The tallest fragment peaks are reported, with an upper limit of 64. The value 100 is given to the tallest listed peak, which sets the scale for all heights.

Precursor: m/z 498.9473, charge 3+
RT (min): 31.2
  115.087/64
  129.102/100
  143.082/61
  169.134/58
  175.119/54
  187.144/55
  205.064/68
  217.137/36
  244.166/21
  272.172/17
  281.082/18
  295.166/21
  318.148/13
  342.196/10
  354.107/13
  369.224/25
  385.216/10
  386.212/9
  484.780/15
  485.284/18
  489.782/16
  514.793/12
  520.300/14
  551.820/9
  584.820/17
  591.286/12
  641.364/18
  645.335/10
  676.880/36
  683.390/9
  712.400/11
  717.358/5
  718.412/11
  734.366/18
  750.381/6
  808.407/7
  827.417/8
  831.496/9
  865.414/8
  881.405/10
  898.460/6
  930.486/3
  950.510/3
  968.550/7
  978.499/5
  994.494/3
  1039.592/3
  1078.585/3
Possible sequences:
  AAALEAHLDVTKQK (confident)
Modified residues: none
Formula: C65H111N19O21
Monoisotopic mass: 1493.8202 Da
Precursor error: -0.1 ppm
Explained intensity: 38%
Bond coverage: 8 of 13
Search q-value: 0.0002
Protein match: Nuclear speckle splicing regulatory protein 1 (Nsrp1, Q5NCR9)
Location: 164-177
Protein's organism: Mus musculus
Annotated peaks: y6 = 718.412, y7 = 831.496, y8 = 968.550, y8++ = 484.780, y9 = 1039.592, y9++ = 520.300, y10++ = 584.820, y11++ = 641.364, y12++ = 676.880, y13++ = 712.400, b2 = 143.082, y1-H2O = 129.102, a2 = 115.087

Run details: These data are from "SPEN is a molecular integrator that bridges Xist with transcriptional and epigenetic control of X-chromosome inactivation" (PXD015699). The sample was sourced from Mus musculus. Conditions of this sample: material: nuclear extract; extract: GFP-trap immunoprecipitate. The digest was prepared with trypsin. Precursors were fragmented using HCD; instrument: Q Exactive HF-X.